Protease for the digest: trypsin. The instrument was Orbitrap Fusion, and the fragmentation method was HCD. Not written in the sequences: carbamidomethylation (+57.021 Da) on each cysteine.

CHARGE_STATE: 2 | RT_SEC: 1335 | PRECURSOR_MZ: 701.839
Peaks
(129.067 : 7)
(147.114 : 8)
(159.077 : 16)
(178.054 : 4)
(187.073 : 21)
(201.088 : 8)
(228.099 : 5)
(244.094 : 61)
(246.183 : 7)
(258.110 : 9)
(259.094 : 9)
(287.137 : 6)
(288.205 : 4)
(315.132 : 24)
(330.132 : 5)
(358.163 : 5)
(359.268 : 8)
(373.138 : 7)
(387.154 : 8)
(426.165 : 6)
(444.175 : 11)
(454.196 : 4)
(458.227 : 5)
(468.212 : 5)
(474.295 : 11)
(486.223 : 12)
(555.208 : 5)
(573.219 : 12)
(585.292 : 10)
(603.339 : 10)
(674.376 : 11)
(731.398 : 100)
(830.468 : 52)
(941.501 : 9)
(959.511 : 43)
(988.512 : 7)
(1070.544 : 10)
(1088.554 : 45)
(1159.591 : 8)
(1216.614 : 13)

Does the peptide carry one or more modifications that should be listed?
No, none to report.

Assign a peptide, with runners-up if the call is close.
DAGAEEVGAEDLVK, 0.99

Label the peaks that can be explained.
- y1 +K, 147.114
- y2 +V, 246.183
- y3 +L, 359.268
- y4 +D, 474.295
- y5 +E, 603.339
- y6 +A, 674.376
- y7 +G, 731.398
- y8 +V, 830.468
- y9 +E, 959.511
- y10 +E, 1088.554
- y11 +A, 1159.591
- y12 +G, 1216.614
- b2 +DA, 187.073
- b3 +G, 244.094
- b4 +A, 315.132
- b5 +E, 444.175
- b6 +E, 573.219
- y9-H2O, 941.501
- y10-H2O, 1070.544
- b5-H2O, 426.165
- b6-H2O, 555.208
- a2, 159.077
- a4, 287.137
- internal AG, 129.067
- internal AE, 201.088
- internal GAE, 258.110
- internal EE, 259.094
- internal AEE, 330.132
- internal EEV, 358.163
- internal GAED, 373.138
- internal GAEE, 387.154

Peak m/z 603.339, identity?
At m/z 603.339: y5, corresponding to the last 5 residues (EDLVK), charge 1+.

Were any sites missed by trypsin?
None.